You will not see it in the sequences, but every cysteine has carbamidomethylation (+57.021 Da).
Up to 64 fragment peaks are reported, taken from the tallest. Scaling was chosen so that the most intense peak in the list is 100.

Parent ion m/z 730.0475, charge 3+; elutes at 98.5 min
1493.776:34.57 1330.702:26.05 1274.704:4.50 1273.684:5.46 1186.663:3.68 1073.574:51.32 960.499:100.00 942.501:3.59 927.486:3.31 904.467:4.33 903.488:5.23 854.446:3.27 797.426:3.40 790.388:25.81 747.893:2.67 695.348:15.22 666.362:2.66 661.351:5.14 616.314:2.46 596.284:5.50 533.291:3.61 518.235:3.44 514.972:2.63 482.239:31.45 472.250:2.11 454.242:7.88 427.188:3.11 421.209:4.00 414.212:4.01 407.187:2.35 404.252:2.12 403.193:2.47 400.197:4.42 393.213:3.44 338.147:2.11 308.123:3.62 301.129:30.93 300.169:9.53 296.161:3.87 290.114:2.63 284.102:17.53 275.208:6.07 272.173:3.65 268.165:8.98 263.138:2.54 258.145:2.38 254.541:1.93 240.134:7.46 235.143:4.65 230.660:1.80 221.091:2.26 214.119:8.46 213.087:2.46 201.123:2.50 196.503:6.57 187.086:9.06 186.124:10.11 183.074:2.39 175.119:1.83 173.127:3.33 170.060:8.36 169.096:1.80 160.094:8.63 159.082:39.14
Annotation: 275.208 y2; 404.252 y3; 533.291 y4; 661.351 y5; 790.388 y6; 903.488 y7; 960.499 y8; 1073.574 y9; 1186.663 y10; 1273.684 y11; 1330.702 y12; 1493.776 y13; 183.074 b2; 296.161 b3; 482.239 b4; 596.284 b5; 695.348 b6; 258.145 y4-H2O++; 942.501 y8-H2O; 472.250 y8-NH3++; 268.165 a3; 454.242 a4; 173.127 internal-SI-CO; 186.124 internal-NV-CO; 201.123 internal-SI; 214.119 internal-NV; 221.091 internal-YG; 235.143 internal-VY-CO; 263.138 internal-VY; 272.173 internal-IW-CO; 290.114 internal-YGS-H2O; 300.169 internal-IW; 301.129 internal-WN; 308.123 internal-YGS; 400.197 internal-WNV; 414.212 internal-IWN; 421.209 internal-YGSI
Putative IDs:
* (pyro)-QAIWNVYGSILGIEQEEKK - 0.99
Elemental formula: C100H154N24O31; Error: -0.2 ppm; Cleavages seen: 16 of 18; Protein match: Uncharacterized protein (SMACR_01063, A0A8S8ZGW3); Residues: 534-552; Species: Sordaria macrospora; Measured neutral mass: 2187.121 Da

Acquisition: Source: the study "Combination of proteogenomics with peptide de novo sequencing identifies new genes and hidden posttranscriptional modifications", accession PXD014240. Derived from Sordaria macrospora. The sample: strain: R19027 (wild type); genotype: wild type; genome: PRJNA391581; material: mycelium; time: 7 days; medium: BMM liquid medium; method: trypsin digestion, pH 8. The digesting enzyme was trypsin.